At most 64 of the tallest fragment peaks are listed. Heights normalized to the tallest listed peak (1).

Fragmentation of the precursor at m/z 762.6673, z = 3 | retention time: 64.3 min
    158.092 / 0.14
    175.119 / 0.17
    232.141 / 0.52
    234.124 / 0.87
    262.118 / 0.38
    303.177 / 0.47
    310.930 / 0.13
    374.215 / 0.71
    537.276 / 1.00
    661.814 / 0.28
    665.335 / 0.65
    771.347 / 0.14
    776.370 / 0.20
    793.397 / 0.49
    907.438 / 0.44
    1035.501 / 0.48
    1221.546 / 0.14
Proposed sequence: NFGSDTWGNSGQQNQQYAAGR [0.99]
Monoisotopic mass: 2284.9846 Da
Error: -2.0 ppm
Explained intensity: 90%
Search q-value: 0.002
Taxon: Ramazzottius varieornatus
Termini: one end was not made by the enzyme
Order not shown by the fragments: N1-F2, G3-Q12
Peak assignments: 175.119 y1+, 232.141 y2+, 303.177 y3+, 374.215 y4+, 537.276 y5+, 665.335 y6+, 793.397 y7+, 907.438 y8+, 1035.501 y9+, 262.118 b2+, 158.092 y1-NH3+, 776.370 y7-NH3+, 234.124 a2+

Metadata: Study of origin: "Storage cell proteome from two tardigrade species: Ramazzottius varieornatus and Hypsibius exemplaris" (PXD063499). The study's record names Ramazzottius varieornatus and Hypsibius exemplaris. Sample conditions: material: storage cells; treatment: starved 48 h. Enzyme used for proteolysis: trypsin. Setup: Orbitrap Exploris 480, HCD.